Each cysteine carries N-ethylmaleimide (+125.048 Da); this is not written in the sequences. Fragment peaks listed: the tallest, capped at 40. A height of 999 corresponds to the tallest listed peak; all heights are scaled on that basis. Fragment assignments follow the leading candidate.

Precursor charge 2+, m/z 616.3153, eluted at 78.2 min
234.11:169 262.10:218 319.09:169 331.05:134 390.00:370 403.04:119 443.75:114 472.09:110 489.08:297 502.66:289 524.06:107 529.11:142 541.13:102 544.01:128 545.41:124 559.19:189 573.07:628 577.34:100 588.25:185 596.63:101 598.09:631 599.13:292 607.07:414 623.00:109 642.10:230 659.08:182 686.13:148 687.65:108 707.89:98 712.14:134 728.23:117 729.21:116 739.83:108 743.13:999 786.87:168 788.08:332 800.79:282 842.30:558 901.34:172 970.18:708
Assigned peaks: 234.11 [a2], 262.10 [b2], 319.09 [b3], 390.00 [b4], 403.04 [y2], 472.09 [b5-17], 489.08 [b5], 529.11 [b6-17], 559.19 [y10^2], 573.07 [y4], 607.07 [parent-18^2], 642.10 [b7-17], 659.08 [b7], 686.13 [y5], 743.13 [y6], 842.30 [y7], 970.18 [y9]
Peptide: NFGAVGIGLCR
How sure: 0.99
Modified residues: only the fixed ones; Backbone bonds with an ion: 8 of 10; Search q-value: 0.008; Residues whose order the peaks leave open: G8-L9, C10-R11

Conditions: Enzyme: trypsin. Fragmentation was carried out by CID, with Orbitrap Fusion Lumos as the instrument. Fragment tolerance: 0.5 m/z.